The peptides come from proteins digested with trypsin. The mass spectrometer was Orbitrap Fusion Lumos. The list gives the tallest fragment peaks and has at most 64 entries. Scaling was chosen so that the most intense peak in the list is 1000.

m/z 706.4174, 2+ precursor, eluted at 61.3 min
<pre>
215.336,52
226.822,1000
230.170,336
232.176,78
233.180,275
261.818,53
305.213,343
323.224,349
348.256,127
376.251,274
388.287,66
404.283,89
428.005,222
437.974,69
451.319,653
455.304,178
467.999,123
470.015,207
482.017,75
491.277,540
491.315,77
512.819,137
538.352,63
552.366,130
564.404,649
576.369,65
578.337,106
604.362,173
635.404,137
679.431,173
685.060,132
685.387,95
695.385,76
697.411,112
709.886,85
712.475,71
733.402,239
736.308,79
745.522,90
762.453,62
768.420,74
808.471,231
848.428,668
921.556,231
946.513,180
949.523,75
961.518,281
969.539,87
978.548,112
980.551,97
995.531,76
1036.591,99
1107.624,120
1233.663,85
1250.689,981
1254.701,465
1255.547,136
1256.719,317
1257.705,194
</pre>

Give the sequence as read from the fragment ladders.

With a charge of 2+, the precursor at m/z 706.4174 amounts to 1410.820 Da as a neutral molecule.

y ladder as read from the C-terminus, with water plus a proton (19.018) as the base:
y1 451.319: +432.301 = K(+304.21)
y2 564.404: +113.085 = L/I
y3 679.431: +115.027 = D
y4 808.471: +129.040 = E
y5 921.556: +113.085 = L/I
y6 1036.591: +115.035 = D
How far from the last y ion to MH+? 375.24 = A with the terminal +304.21

For the b series, read from the N-terminus and start from a proton (1.007):
b1 376.251: +375.244 = A with the terminal +304.21
b2 491.277: +115.026 = D
b3 604.362: +113.085 = L/I
b4 733.402: +129.040 = E
b5 848.428: +115.026 = D
b6 961.518: +113.090 = L/I
From the last b ion to the whole peptide (MH+ - H2O): 432.30 = K(+304.21)

The peptide comes out as (+304.21)-ADIEDLK(+304.21), calculated mass 1410.822 Da. Caveat: nothing in these steps tells L from I.

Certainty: confident, 99%
Peak assignments: {"tag ion": 305.213, "a1": 348.256, "b1": 376.251, "y1": 451.319, "b2": 491.277, "y2": 564.404, "a3": 576.369, "b3": 604.362, "y3": 679.431, "prec-H2O^2": 697.411, "b4": 733.402, "y4": 808.471, "b5": 848.428, "y5": 921.556, "b6": 961.518, "y6": 1036.591}